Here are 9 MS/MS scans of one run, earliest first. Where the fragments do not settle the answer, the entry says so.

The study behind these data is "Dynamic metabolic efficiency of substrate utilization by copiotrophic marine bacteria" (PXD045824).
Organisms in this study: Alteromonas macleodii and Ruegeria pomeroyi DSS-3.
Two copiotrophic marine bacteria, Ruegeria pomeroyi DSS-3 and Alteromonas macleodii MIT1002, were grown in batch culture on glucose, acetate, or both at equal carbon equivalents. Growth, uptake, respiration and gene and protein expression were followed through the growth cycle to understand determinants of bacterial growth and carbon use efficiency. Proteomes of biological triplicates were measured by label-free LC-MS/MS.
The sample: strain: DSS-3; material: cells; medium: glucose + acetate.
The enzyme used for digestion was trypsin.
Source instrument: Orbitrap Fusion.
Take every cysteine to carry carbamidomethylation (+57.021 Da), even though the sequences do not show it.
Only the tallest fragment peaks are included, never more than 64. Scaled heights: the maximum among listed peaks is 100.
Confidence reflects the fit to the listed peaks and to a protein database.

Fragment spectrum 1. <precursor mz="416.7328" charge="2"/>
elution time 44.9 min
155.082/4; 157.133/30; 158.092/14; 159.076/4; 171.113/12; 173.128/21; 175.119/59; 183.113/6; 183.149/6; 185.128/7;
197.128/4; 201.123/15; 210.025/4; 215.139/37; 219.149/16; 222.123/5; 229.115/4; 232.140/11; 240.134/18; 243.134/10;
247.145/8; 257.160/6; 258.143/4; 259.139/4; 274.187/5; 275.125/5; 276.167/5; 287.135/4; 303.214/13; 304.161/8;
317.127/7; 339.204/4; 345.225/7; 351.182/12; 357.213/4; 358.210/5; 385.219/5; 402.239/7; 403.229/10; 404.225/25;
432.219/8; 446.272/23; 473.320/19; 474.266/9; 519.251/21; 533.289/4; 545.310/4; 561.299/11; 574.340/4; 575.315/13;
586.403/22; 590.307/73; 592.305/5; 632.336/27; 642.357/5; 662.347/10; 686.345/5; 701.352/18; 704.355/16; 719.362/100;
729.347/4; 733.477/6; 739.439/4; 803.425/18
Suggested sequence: LGTDTLGR [strong] or LSLDQTR [very weak]
Theoretical neutral mass: 831.4450 Da; Precursor mass error: +7.2 ppm; Bond coverage: 7 of 7; Precursor neutral mass: 831.451 Da
Ions assigned (best match):
m/z 158.092: y(1)-NH3
m/z 171.113: b(2)
m/z 175.119: y(1)
m/z 232.140: y(2)
m/z 345.225: y(3)
m/z 351.182: y(7)-H2O++
m/z 446.272: y(4)
m/z 561.299: y(5)
m/z 662.347: y(6)
m/z 701.352: y(7)-H2O
m/z 719.362: y(7)
Probably mixed in: AIEKVETAVER, 3+, precursor 415.57. Ions: b(2) 185.128, y(2) 304.161, y(3) 403.229, y(4) 474.266, y(5) 575.315, y(6) 704.355, y(7) 803.425

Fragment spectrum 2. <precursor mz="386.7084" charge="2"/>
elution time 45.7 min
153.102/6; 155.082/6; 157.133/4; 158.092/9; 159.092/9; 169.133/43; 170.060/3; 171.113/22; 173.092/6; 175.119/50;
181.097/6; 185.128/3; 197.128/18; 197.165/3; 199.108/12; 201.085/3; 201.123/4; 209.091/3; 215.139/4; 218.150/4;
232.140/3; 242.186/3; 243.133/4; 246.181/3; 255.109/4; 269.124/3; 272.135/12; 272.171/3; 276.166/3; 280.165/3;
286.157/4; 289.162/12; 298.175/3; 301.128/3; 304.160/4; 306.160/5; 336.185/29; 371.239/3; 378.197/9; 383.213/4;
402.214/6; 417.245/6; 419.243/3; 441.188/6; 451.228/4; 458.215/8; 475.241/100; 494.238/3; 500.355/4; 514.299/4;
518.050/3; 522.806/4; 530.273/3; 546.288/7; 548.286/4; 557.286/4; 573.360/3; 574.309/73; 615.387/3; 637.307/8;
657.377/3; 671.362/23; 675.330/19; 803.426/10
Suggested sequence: DRTAPGR [very weak]
Precursor neutral mass: 771.402 Da
Ions assigned:
m/z 158.092: y(1)-NH3
m/z 175.119: y(1)
m/z 232.140: y(2)
m/z 255.109: b(2)-NH3
m/z 272.135: b(2)
m/z 378.197: parent-NH3++
m/z 657.377: y(6)

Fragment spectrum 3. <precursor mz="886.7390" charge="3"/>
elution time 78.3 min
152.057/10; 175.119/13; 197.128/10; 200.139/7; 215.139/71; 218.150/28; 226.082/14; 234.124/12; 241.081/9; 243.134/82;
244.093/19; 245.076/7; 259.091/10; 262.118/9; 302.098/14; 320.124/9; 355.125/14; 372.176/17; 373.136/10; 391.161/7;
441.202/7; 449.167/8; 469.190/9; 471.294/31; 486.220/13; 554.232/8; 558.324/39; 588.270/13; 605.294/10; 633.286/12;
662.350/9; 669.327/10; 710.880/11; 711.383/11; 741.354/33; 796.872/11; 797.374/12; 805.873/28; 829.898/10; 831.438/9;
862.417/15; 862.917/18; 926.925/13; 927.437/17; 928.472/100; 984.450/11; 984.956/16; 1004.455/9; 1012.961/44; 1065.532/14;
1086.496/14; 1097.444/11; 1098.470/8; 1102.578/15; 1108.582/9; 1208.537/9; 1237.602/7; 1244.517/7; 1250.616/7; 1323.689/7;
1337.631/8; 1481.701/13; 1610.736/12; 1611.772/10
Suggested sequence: no confident match
Precursor neutral mass: 2657.195 Da
A peptide near this m/z would explain some peaks: LEENFGDEIEGSSGQHPGTDSPGVAK, 3+, precursor 886.40. Ions: y(2) 218.150, b(2) 243.134, b(3) 372.176, y(5) 471.294, b(4) 486.220, y(6) 558.324, b(5) 633.286, y(10) 928.472, y(11) 1065.532, y(13) 1250.616, y(16) 1481.701, y(17) 1610.736

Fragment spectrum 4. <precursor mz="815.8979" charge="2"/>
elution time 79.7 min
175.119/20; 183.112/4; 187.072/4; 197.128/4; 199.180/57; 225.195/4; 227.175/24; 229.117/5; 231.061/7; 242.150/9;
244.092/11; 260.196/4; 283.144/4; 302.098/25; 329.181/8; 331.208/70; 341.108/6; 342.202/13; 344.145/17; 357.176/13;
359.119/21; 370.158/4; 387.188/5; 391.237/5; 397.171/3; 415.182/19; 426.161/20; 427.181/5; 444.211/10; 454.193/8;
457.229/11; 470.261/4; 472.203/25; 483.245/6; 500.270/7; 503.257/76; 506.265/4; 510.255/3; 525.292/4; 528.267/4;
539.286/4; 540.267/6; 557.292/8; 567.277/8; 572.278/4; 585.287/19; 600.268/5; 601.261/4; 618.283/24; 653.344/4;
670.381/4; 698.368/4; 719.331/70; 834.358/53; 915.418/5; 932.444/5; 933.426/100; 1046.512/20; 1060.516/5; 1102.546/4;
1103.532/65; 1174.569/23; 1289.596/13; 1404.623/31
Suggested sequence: no reliable match
Precursor neutral mass: 1629.781 Da

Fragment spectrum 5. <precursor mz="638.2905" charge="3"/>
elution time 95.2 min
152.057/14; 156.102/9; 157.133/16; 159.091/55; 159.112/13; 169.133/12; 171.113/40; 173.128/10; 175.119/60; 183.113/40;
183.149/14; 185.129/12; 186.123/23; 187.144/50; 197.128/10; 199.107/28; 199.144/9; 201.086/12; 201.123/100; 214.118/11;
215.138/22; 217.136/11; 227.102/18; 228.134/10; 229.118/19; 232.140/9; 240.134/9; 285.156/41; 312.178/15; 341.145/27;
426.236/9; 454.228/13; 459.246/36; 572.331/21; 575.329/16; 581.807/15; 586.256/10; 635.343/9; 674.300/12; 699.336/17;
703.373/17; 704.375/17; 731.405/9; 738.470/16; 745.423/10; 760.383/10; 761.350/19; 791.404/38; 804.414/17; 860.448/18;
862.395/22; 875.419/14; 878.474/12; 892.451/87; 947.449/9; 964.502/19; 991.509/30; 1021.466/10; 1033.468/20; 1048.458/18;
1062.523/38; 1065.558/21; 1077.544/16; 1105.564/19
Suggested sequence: none found
Precursor neutral mass: 1911.850 Da
A peptide near this m/z would explain some peaks: EVPENLWQKCDECGTMLFHR, 4+, precursor 638.04. Ions: y(1) 175.119, b(2) 229.118, y(2) 312.178, y(3) 459.246, y(4) 572.331, y(5) 703.373, y(6) 804.414, y(8) 1021.466

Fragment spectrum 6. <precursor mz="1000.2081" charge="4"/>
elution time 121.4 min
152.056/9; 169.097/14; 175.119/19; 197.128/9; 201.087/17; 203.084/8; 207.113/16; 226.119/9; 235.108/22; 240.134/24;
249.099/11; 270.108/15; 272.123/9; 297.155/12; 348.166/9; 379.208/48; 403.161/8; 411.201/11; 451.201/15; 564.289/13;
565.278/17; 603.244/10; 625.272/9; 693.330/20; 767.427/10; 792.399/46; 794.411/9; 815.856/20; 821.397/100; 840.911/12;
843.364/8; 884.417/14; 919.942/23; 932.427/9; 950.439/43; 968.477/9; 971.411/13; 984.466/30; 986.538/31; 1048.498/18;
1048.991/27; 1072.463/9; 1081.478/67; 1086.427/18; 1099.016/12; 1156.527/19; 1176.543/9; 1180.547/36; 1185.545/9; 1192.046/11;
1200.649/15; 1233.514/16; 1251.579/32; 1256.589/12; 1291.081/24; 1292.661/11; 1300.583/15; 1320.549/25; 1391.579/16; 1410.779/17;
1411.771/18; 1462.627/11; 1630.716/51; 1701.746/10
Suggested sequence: unassigned
Precursor neutral mass: 3996.803 Da
A peptide near this m/z would explain some peaks: AMAEAEPGDTVLLAPAAASFDQYDNFER, 3+, precursor 1000.46. Ions: y(1) 175.119, b(2) 203.084, b(4) 403.161, b(6) 603.244, y(6) 843.364, b(11) 1072.463, b(12) 1185.545, y(9) 1233.514, y(10) 1320.549, y(11) 1391.579, y(12) 1462.627, y(14) 1630.716, y(15) 1701.746

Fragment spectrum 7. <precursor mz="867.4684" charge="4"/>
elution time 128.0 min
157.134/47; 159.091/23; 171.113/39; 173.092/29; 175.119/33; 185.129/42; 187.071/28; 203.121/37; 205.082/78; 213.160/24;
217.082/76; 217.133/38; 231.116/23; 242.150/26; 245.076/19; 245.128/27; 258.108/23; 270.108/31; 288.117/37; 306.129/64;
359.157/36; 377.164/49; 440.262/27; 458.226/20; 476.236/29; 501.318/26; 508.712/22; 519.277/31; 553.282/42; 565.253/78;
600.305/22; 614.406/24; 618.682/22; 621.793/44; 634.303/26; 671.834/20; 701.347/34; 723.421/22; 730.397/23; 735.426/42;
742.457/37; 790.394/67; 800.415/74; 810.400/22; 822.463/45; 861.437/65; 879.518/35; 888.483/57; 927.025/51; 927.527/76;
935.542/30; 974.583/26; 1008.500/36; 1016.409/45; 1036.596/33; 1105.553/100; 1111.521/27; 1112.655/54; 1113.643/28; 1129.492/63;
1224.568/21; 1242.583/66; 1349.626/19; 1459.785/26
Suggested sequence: no reliable match
Precursor neutral mass: 3465.844 Da

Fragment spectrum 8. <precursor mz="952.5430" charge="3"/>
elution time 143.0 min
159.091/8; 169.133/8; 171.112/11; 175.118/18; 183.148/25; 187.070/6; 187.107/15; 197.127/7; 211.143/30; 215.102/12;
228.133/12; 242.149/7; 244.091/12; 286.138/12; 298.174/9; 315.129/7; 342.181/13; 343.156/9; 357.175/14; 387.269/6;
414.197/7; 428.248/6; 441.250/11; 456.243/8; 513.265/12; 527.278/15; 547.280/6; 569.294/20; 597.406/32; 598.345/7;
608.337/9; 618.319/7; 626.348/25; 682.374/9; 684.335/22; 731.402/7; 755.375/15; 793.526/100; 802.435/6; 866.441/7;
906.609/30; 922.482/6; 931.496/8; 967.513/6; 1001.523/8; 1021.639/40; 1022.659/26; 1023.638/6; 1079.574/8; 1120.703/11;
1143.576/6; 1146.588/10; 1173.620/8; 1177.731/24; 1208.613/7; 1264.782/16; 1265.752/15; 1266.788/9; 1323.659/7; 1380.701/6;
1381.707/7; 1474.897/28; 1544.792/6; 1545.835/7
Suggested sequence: unassigned
Precursor neutral mass: 2854.607 Da

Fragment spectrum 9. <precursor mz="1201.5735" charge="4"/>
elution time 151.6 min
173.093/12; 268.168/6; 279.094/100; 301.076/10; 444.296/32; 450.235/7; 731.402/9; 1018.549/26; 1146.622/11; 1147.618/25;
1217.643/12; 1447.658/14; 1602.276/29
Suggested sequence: unassigned
Precursor neutral mass: 4802.265 Da